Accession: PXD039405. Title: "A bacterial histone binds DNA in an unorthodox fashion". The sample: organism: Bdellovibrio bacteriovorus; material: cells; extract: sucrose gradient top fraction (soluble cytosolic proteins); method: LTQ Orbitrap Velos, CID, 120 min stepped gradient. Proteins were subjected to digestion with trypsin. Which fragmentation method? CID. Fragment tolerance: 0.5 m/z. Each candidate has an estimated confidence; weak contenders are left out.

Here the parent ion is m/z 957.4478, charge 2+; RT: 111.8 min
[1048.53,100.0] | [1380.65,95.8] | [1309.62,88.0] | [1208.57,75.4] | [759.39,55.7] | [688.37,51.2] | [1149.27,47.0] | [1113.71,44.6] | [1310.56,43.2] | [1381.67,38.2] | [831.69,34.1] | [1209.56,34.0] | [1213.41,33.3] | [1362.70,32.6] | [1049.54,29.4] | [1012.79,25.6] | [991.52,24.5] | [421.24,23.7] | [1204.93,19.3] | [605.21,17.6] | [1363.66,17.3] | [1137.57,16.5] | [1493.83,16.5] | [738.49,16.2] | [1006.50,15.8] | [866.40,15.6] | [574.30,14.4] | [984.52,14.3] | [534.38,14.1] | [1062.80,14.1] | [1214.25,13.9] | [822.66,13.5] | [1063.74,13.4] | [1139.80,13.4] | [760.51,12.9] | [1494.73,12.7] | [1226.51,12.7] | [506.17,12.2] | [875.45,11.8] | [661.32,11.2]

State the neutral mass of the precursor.
1912.881 Da, the result of (m/z minus 1.00728) times 2.

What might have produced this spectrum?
{"YAWIATC[+57.0215]GTMANENALK": "99%"}

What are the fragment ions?
  421.24 b3
  534.38 b4
  574.30 y5
  605.21 b5 or y11++
  688.37 y6
  738.49 y14-H2O++
  759.39 y7
  760.51 y7 13C
  866.40 b7
  991.52 y9
  1006.50 b9-H2O
  1048.53 y10
  1049.54 y10 13C
  1137.57 b10-H2O
  1208.57 y11
  1209.56 y11 13C
  1226.51 b11
  1309.62 y12
  1310.56 y12 13C
  1380.65 y13
  1381.67 y13 13C
  1493.83 y14
  1494.73 y14 13C

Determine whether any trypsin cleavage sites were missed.
Count: 0.

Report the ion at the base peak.
What appears at m/z 1048.53 is y10, namely the last 10 residues (GTMANENALK), charge 1+.

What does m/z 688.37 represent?
mz=688.37; ion=y6; description=the last 6 residues (NENALK), charge 1+